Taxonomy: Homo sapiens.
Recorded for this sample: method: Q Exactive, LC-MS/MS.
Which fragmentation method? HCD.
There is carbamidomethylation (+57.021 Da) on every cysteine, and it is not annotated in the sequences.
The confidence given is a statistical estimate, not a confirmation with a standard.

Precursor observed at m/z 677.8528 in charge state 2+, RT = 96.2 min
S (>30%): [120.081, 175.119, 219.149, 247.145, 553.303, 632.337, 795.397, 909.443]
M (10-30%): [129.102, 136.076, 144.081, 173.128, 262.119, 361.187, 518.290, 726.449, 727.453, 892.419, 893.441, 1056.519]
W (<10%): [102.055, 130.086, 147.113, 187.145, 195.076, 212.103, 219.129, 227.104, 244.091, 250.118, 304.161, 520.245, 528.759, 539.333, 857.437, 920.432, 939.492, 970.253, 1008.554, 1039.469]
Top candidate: [Carbamyl]-RVFNYNTLER [0.90]
Mods: carbamylation on the N-terminus | Formula: C59H91N19O18 | Calculated mass: 1353.6789 Da | Precursor mass error: +8.9 ppm | Matched intensity: 70% | Source protein: Coatomer subunit beta' (COPB2, P35606) | Species: Homo sapiens | Neutral mass: 1353.691 Da
Annotated peaks: 909.443: y7 | 219.149: internal VF-CO | 120.081: Imm-F | 795.397: y6 | 247.145: internal VF | 632.337: y5 | 175.119: y1 | 1056.519: y8 | 892.419: y7-NH3 | 136.076: Imm-Y | 518.290: y4 | 361.187: internal VFN | 262.119: internal FN | 528.759: y8++ | 520.245: y8-NH3++ | 102.055: Imm-E | 920.432: b7-H2O | 304.161: y2